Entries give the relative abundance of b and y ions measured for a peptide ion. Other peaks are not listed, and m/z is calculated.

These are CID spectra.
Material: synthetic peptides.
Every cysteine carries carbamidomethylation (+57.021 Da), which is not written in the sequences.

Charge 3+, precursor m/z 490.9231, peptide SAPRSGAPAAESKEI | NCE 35
159.076 8 b_2+
195.123 1 y_3++
206.619 1 b_4++
256.129 1 b_3+
261.145 2 y_2+
278.646 1 b_6++
303.161 2 y_5++
314.164 4 b_7++
338.679 11 y_6++
362.690 18 b_8++
374.198 1 y_7++
389.239 22 y_3+
398.209 44 b_9++
412.230 1 b_4+
422.724 82 y_8++
433.728 56 b_10++
458.243 2 y_9++
476.271 28 y_4+
498.249 5 b_11++
499.262 3 b_5+
530.269 1 y_11++
541.765 6 b_12++
556.284 2 b_6+
605.314 49 y_5+
608.320 1 y_12++
627.321 56 b_7+
656.846 100 y_13++
670.334 66 b_14++
676.351 34 y_6+
692.365 1 y_14++
724.374 1 b_8+
747.388 9 y_7+
795.411 11 b_9+
844.441 4 y_8+
866.448 3 b_10+
915.478 1 y_9+
972.500 1 y_10+
995.490 1 b_11+
1059.532 1 y_11+
1082.522 1 b_12+
1210.617 1 b_13+

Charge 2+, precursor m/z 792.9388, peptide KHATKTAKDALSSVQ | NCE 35
246.145 1 y_2+
266.161 2 b_2+
333.177 1 y_3+
337.198 1 b_3+
420.209 4 y_4+
424.230 1 y_8++
438.246 2 b_4+
491.277 1 b_9++
510.272 1 y_10++
533.293 2 y_5+
566.341 5 b_5+
574.320 1 y_11++
583.338 4 b_11++
604.330 4 y_6+
624.843 1 y_12++
626.854 5 b_12++
660.362 1 y_13++
667.389 1 b_6+
670.370 9 b_13++
719.357 3 y_7+
719.904 100 b_14++
728.891 51 y_14++
738.426 3 b_7+
847.452 3 y_8+
866.521 4 b_8+
918.489 3 y_9+
981.548 10 b_9+
1019.537 5 y_10+
1052.585 3 b_10+
1147.632 4 y_11+
1165.669 8 b_11+
1248.679 4 y_12+
1252.701 3 b_12+
1319.717 5 y_13+
1339.733 1 b_13+
1438.801 1 b_14+
1456.775 1 y_14+

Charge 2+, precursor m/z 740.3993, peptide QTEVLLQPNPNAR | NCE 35
230.114 1 b_2+
246.156 1 y_2+
359.156 2 b_3+
360.199 1 y_3+
455.249 2 y_8++
457.252 10 y_4+
458.225 5 b_4+
561.325 2 y_10++
571.295 9 y_5+
571.309 9 b_5+
625.846 3 y_11++
668.347 100 y_6+
676.370 22 y_12++
684.393 20 b_6+
796.406 43 y_7+
812.451 38 b_7+
909.490 27 y_8+
909.504 27 b_8+
1022.574 15 y_9+
1023.547 9 b_9+
1120.600 1 b_10+
1121.643 2 y_10+
1234.643 2 b_11+
1250.685 2 y_11+
1305.680 3 b_12+
1351.733 1 y_12+

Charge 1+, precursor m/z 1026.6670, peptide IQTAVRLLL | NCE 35
343.198 2 b_3+
358.270 1 y_3+
414.235 3 b_4+
513.303 4 b_5+
514.371 5 y_4+
613.440 3 y_5+
669.404 46 b_6+
684.477 8 y_6+
782.488 18 b_7+
785.524 7 y_7+
895.572 41 b_8+
913.583 100 y_8+

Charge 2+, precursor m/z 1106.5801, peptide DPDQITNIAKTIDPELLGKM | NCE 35
328.114 1 b_3+
335.175 1 y_3+
448.259 2 y_4+
456.173 1 b_4+
561.343 4 y_5+
569.257 2 b_5+
599.309 1 b_11++
658.368 1 y_12++
670.304 1 b_6+
690.385 1 y_6+
713.365 1 b_13++
784.347 1 b_7+
787.438 65 y_7+
822.455 1 y_15++
826.412 1 b_15++
878.997 2 y_16++
882.954 2 b_16++
897.431 8 b_8+
902.465 6 y_8+
939.496 3 b_17++
943.027 11 y_17++
968.007 2 b_18++
968.468 5 b_9+
1000.540 9 y_18++
1015.549 3 y_9+
1032.055 1 b_19++
1049.067 100 y_19++
1096.563 1 b_10+
1116.597 4 y_10+
1197.611 3 b_11+
1244.692 5 y_11+
1310.695 22 b_12+
1315.729 9 y_12+
1425.722 52 b_13+
1428.813 3 y_13+
1522.775 1 b_14+
1542.856 2 y_14+
1643.904 4 y_15+
1651.817 2 b_15+
1756.988 1 y_16+
1764.901 2 b_16+
1877.985 3 b_17+
1885.046 1 y_17+
1935.007 1 b_18+
2000.073 1 y_18+

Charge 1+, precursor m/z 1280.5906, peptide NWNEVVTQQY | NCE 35
415.172 2 b_3+
438.198 2 y_3+
539.246 10 y_4+
544.215 10 b_4+
638.314 21 y_5+
643.283 27 b_5+
737.383 10 y_6+
742.352 63 b_6+
843.400 27 b_7+
866.425 7 y_7+
971.458 62 b_8+
980.468 8 y_8+
1099.517 100 b_9+
1166.548 5 y_9+

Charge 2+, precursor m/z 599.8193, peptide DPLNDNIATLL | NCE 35
213.087 1 b_2+
245.186 36 y_2+
326.171 3 b_3+
346.234 16 y_3+
417.271 21 y_4+
440.214 8 b_4+
530.355 4 y_5+
555.241 14 b_5+
644.398 4 y_6+
669.284 5 b_6+
759.425 1 y_7+
782.368 37 b_7+
853.405 54 b_8+
873.468 3 y_8+
954.453 100 b_9+
986.552 1 y_9+
1067.537 33 b_10+

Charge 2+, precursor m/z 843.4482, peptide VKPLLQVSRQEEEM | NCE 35
279.101 1 y_2+
325.223 1 b_3+
408.144 1 y_3+
438.307 1 b_4+
504.227 1 y_8++
511.329 1 b_9++
537.186 1 y_4+
551.392 5 b_5+
568.256 1 y_9++
575.359 1 b_10++
639.880 8 b_11++
665.245 3 y_5+
679.450 4 b_6+
681.340 1 y_11++
704.401 40 b_12++
729.867 50 y_12++
768.923 100 b_13++
778.519 11 b_7+
793.914 12 y_13++
821.346 10 y_6+
865.551 3 b_8+
908.378 19 y_7+
1007.446 13 y_8+
1021.652 9 b_9+
1135.505 16 y_9+
1149.710 6 b_10+
1248.589 9 y_10+
1278.753 7 b_11+
1361.673 2 y_11+
1407.795 5 b_12+
1458.726 48 y_12+
1536.838 1 b_13+
1586.821 1 y_13+

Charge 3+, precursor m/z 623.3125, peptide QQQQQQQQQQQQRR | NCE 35
230.143 2 y_3++
257.124 11 b_2+
358.202 7 y_5++
385.183 7 b_3+
422.231 21 y_6++
486.260 37 y_7++
513.242 4 b_4+
550.289 28 y_8++
614.319 100 y_9++
678.348 100 y_10++
742.377 62 y_11++
870.436 10 y_13++
1227.630 5 y_9+
1281.593 2 b_10+